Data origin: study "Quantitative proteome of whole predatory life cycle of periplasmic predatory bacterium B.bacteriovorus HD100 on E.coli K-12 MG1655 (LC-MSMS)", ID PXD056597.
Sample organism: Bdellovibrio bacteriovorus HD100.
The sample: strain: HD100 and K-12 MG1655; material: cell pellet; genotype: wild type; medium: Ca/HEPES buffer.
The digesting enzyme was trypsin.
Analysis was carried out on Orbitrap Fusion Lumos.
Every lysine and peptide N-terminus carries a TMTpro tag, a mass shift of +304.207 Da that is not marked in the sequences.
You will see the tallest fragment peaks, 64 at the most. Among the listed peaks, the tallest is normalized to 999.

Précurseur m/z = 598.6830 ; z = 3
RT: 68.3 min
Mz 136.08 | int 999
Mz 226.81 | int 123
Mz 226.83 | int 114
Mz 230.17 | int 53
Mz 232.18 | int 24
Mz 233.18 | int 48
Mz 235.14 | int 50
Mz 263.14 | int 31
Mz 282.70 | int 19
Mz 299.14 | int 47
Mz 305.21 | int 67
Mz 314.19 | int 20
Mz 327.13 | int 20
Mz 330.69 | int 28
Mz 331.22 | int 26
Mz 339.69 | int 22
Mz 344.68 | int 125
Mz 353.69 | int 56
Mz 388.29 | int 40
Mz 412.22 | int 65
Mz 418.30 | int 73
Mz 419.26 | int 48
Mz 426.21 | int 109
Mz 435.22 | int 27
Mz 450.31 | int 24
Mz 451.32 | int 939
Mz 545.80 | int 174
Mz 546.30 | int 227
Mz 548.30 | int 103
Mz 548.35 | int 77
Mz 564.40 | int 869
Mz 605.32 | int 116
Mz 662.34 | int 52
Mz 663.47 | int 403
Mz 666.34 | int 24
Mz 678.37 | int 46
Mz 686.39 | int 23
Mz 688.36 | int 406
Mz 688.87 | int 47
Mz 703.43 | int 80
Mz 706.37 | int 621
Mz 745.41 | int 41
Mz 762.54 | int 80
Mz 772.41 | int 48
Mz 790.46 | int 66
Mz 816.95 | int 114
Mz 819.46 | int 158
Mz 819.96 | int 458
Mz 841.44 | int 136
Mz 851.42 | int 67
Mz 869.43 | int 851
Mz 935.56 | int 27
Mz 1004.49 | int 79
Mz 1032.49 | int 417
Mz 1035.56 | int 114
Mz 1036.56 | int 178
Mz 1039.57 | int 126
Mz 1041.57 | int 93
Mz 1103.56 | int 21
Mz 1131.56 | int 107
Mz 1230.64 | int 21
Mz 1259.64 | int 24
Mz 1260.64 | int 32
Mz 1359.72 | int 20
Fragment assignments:
136.08	Imm-Y
451.32	y1
564.40	y2
869.43	b5
706.37	b4
1032.49	b6
688.36	b4-H2O
663.47	y3
841.44	a5
605.32	b3
1131.56	b7
548.30	b2
762.54	y4
1004.49	a6
851.42	b5-H2O
305.21	whole tag
235.14	internal YV-CO
419.26	b1
299.14	internal YY-CO
678.37	a4
263.14	internal YV
1230.64	b8
1103.56	a7
327.13	internal YY
282.70	y2++
Match: NEGTYYVVIK 99%
Modifications: only the fixed ones | Elemental formula: C71[13C]14H134N14[15N]4O23 | Source protein: Ig-like domain-containing protein (Bd0479, Q6MQI7) | Position in protein: 189-198 | Organism: Bdellovibrio bacteriovorus